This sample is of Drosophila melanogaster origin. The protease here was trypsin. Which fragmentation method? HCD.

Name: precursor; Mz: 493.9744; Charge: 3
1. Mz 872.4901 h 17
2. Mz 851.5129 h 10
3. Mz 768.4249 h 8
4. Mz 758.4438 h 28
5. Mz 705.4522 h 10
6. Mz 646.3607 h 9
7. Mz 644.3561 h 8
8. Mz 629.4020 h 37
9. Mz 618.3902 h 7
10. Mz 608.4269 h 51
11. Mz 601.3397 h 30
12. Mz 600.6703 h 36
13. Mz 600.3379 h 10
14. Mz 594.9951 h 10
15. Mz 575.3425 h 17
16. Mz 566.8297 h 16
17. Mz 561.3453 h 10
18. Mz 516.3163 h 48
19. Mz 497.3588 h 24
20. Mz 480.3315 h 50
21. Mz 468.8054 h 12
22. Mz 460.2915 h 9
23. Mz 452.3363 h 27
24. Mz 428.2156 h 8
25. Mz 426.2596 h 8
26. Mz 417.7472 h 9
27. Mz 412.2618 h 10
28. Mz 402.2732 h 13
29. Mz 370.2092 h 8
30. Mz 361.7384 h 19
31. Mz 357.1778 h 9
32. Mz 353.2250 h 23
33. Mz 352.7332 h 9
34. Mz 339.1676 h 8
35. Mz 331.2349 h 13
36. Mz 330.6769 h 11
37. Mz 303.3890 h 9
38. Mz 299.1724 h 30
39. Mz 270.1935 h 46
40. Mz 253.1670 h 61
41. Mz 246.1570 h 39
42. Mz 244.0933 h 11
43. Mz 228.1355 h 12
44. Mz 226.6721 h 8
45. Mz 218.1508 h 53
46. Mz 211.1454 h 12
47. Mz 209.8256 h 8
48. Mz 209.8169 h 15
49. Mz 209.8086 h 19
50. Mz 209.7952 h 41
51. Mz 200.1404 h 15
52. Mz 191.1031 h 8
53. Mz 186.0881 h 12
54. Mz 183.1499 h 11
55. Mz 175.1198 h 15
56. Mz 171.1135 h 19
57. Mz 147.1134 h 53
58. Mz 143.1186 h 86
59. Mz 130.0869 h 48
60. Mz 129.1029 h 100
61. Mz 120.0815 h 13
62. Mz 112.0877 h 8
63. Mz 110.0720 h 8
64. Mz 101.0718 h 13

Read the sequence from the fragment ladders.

Precursor m/z 493.9744 at 3+ works out to 1478.901 Da neutral mass.

Reading from the C-terminal end, the y series starts at water plus a proton (19.018):
y1 147.1134: +128.0956 = K
y2 218.1508: +71.0374 = A
y3 331.2349: +113.0841 = L/I
y4 402.2732: +71.0383 = A
y5 516.3163: +114.0431 = N
y6 629.4020: +113.0857 = L/I
y7 758.4438: +129.0418 = E
y8 872.4901: +114.0463 = N
Going from the last y ion to the whole peptide (MH+): 607.42 = a stretch of undetermined residues

Take a proton (1.007) as the start and read the b series from the N-terminus:
b2 270.1935: +269.1862 = perhaps L/I + R (order unknown)
b4 480.3315: +210.1380 = perhaps L/I + P (order unknown)
b5 608.4269: +128.0954 = K
b7 851.5129: +243.0860 = perhaps D + Q, or E + N, or G + W (order unknown)

Partial sequence: <269.1862><210.1380>KNELNALAK. L stands for leucine or isoleucine, which have the same mass.

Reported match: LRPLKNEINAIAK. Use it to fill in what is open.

- LR: calculated 269.185, observed 269.1862
- PL: calculated 210.137, observed 210.1380
Peptide mass: 1478.893 Da (calculated).

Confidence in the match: 99%
Fragment matches: {"147.1134": "y1", "218.1508": "y2", "331.2349": "y3", "402.2732": "y4", "516.3163": "y5", "629.4020": "y6", "758.4438": "y7", "872.4901": "y8", "270.1935": "b2", "480.3315": "b4", "608.4269": "b5", "361.7384": "b6^2", "851.5129": "b7", "426.2596": "b7^2", "575.3425": "b10^2", "129.1029": "y1-H2O", "130.0869": "y1-NH3", "200.1404": "y2-H2O", "253.1670": "b2-NH3", "175.1198": "b3-H2O^2", "352.7332": "b6-H2O^2", "353.2250": "b6-NH3^2", "417.7472": "b7-NH3^2", "566.8297": "b10-NH3^2", "452.3363": "a4", "183.1499": "int(PL-CO)", "186.0881": "int(NA)", "211.1454": "int(PL)", "228.1355": "int(IN)", "244.0933": "int(NE)", "299.1724": "int(INA)", "339.1676": "int(NEI-H2O)", "357.1778": "int(NEI)", "370.2092": "int(NAIA)", "428.2156": "int(EINA)", "112.0877": "Imm-R-NH3"}